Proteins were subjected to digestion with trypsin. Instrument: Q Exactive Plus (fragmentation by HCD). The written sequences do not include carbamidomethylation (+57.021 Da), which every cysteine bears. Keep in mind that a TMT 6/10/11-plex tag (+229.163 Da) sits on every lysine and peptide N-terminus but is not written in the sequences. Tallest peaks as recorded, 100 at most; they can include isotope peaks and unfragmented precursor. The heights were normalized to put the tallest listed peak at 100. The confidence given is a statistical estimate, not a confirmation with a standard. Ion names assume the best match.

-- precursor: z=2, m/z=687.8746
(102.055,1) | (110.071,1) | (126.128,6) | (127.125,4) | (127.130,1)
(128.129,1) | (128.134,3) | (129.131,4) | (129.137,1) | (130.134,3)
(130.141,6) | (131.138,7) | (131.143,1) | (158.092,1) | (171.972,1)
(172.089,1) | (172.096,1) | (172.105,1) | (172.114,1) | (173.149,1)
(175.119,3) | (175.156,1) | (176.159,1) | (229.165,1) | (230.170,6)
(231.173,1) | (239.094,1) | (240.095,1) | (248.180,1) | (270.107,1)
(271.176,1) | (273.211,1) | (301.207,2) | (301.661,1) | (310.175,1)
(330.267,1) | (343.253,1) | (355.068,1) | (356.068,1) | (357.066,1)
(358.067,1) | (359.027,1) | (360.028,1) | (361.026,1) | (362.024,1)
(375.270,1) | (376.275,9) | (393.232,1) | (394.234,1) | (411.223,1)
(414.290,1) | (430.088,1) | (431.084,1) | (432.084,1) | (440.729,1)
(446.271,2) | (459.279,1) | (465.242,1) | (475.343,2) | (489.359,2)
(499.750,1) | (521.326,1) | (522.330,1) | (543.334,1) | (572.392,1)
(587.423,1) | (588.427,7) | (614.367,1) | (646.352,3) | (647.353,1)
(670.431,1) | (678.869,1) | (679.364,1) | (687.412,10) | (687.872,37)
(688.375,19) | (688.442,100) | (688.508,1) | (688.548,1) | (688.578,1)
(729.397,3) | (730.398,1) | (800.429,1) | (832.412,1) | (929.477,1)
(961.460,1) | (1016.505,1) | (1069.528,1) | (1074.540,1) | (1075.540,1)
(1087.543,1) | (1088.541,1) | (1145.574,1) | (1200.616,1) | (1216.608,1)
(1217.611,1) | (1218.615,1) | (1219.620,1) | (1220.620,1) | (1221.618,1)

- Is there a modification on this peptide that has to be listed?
  No, there is none to report.

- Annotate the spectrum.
  m/z 102.055: E immonium
m/z 126.128: tag reporter
m/z 127.125: tag reporter
m/z 127.130: tag reporter
m/z 128.129: tag reporter
m/z 128.134: tag reporter
m/z 129.131: tag reporter
m/z 129.137: tag reporter
m/z 130.134: tag reporter
m/z 130.141: tag reporter
m/z 131.138: tag reporter
m/z 131.143: tag reporter
m/z 158.092: y1-NH3
m/z 175.119: y1
m/z 230.170: whole tag
m/z 231.173: whole tag isotope
m/z 271.176: y2-NH3
m/z 273.211: a1
m/z 301.207: b1
m/z 414.290: b2
m/z 446.271: y4
m/z 543.334: b3
m/z 614.367: b4
m/z 646.352: y6
m/z 647.353: y6 isotope
m/z 678.869: precursor-H2O++
m/z 687.872: precursor++
m/z 688.375: precursor++ isotope
m/z 729.397: b5
m/z 730.398: b5 isotope
m/z 800.429: b6
m/z 832.412: y8
m/z 929.477: b7
m/z 961.460: y9
m/z 1016.505: b8
m/z 1069.528: b9-H2O
m/z 1074.540: y10
m/z 1075.540: y10 isotope
m/z 1087.543: b9
m/z 1088.541: b9 isotope
m/z 1200.616: b10

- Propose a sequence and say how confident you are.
  AIEADAESALR, probability 99%

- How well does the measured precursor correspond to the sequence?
  The deviation from the calculated m/z of 687.8750 is -0.5 ppm.

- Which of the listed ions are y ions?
  y1, y4, y6, y8, y9 and y10.

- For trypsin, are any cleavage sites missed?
  It has none.